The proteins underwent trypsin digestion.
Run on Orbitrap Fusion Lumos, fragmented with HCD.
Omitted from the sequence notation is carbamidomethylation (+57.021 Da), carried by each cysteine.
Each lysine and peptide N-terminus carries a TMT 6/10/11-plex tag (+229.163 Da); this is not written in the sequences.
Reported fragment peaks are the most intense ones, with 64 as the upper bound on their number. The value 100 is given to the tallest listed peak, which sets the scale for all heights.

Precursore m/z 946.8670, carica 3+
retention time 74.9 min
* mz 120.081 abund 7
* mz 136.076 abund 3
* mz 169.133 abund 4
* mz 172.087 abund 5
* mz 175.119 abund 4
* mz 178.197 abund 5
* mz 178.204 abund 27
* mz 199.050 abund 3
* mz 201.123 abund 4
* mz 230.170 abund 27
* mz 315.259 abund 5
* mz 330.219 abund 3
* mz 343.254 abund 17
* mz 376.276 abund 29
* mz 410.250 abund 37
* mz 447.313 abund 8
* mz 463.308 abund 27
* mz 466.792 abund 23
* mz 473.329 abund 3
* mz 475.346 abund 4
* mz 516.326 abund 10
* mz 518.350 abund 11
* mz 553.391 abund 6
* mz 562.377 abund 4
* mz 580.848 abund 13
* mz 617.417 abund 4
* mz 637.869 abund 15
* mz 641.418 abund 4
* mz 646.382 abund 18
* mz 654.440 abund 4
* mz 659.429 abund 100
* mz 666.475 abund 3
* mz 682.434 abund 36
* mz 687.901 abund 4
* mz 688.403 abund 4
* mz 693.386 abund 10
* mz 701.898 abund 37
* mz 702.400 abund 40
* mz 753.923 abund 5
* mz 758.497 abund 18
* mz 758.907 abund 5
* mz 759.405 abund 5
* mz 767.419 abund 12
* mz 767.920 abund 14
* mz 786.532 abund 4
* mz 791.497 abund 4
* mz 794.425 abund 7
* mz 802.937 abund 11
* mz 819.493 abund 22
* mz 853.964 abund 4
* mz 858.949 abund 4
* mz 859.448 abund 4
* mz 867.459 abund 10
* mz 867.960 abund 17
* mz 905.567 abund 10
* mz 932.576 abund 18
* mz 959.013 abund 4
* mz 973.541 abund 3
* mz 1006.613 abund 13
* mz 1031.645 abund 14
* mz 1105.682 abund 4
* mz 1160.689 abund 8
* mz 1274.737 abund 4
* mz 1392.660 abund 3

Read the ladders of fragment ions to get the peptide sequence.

The precursor at m/z 946.8670, charge 3+, has a neutral mass of 2837.579 Da.

Stepping through the y ions from the C-terminus, beginning from water plus a proton (19.018):
y1 376.276: +357.258 = K(+229.16)
y2 463.308: +87.032 = S
y3 562.377: +99.069 = V
y4 659.429: +97.052 = P
y5 758.497: +99.068 = V
y6 905.567: +147.070 = F
y7 1006.613: +101.046 = T
y8 1105.682: +99.069 = V
Gap from the last y ion to MH+: 1732.90 = a gap that this step does not resolve

Series: b; read from: N-terminus; start: a proton (1.007):
b1 343.254: +342.247 = L/I with the terminal +229.16
b3 553.391: +210.137 = possibly L/I + P
b4 682.434: +129.043 = E
b5 819.493: +137.059 = H
b6 932.576: +113.083 = L/I
b7 1031.645: +99.069 = V
b8 1160.689: +129.044 = E
b9 1274.737: +114.048 = N

Across the two ladders, b 1274.737 to the complement of y 1105.682: 459.17 = a gap that this step does not resolve

Result: L{210.137}EHLVEN{459.17}VTFVPVSK, incomplete where a mass is shown. L = Leu or Ile.

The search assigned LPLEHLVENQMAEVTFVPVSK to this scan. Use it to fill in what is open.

PL weighs 210.137, for the gap of 210.137.
QMAE weighs 459.179, for the gap of 459.17.
The peptide's calculated mass is 2837.577 Da.

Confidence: almost certain
Labelled peaks: y1+ 376.28 | y2+ 463.31 | y3+ 562.38 | y4+ 659.43 | y4++ 330.22 | y5+ 758.50 | y6+ 905.57 | y7+ 1006.61 | y8+ 1105.68 | b1+ 343.25 | b3+ 553.39 | b4+ 682.43 | b5+ 819.49 | b5++ 410.25 | b6+ 932.58 | b6++ 466.79 | b7+ 1031.65 | b7++ 516.33 | b8+ 1160.69 | b8++ 580.85 | b9+ 1274.74 | b9++ 637.87 | b10++ 701.90 | b11++ 767.42 | b12++ 802.94 | b13++ 867.46 | y4-H2O+ 641.42 | b10-NH3++ 693.39 | b11-NH3++ 758.91 | b12-NH3++ 794.43 | b13-NH3++ 858.95 | a1+ 315.26 | a4+ 654.44 | a5+ 791.50 | VT internal 201.12 | Imm-F 120.08 | tag ion 230.17 | b10++ 13C 702.40 | b11-NH3++ 13C 759.41 | b11++ 13C 767.92 | b13-NH3++ 13C 859.45 | b13++ 13C 867.96